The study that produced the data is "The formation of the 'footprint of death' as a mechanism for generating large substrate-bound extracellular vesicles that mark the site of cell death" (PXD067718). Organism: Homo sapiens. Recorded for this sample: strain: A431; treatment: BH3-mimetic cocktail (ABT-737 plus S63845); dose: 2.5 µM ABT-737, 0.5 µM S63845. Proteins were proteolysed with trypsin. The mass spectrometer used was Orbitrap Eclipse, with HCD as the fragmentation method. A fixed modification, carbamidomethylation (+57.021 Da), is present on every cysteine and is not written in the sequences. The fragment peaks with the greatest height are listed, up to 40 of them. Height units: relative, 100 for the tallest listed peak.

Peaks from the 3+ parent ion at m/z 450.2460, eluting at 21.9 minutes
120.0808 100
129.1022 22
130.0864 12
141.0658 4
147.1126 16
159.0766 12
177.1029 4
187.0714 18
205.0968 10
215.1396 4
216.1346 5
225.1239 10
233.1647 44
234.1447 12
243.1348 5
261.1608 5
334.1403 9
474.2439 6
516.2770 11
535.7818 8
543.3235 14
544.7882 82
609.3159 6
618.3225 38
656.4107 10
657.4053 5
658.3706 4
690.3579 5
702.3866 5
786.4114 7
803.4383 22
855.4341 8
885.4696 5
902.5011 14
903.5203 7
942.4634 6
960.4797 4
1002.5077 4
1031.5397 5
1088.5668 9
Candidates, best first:
1. LFGEVTRPTNSK (confidence 99%)
Modifications: none
Elemental formula: C59H97N17O19
Theoretical neutral mass: 1347.7147 Da
Precursor error: +1.1 ppm
Share of listed intensity explained: 85%
Peaks accounted for: y1+ (147.1126), y2+ (234.1447), y4++ (225.1239), y6+ (702.3866), y8+ (902.5011), y9+ (1031.5397), y9++ (516.2770), y10+ (1088.5668), y10++ (544.7882), y11++ (618.3225), b2+ (261.1608), b7+ (803.4383), y1-H2O+ (129.1022), y1-NH3+ (130.0864), y2-H2O+ (216.1346), y8-NH3+ (885.4696), y10-H2O++ (535.7818), y11-H2O++ (609.3159), b7-NH3+ (786.4114), a2+ (233.1647), int(GE-CO) (159.0766), int(FG-CO) (177.1029), int(GE) (187.0714), int(FG) (205.0968), int(FGE) (334.1403), immonium F (120.0808)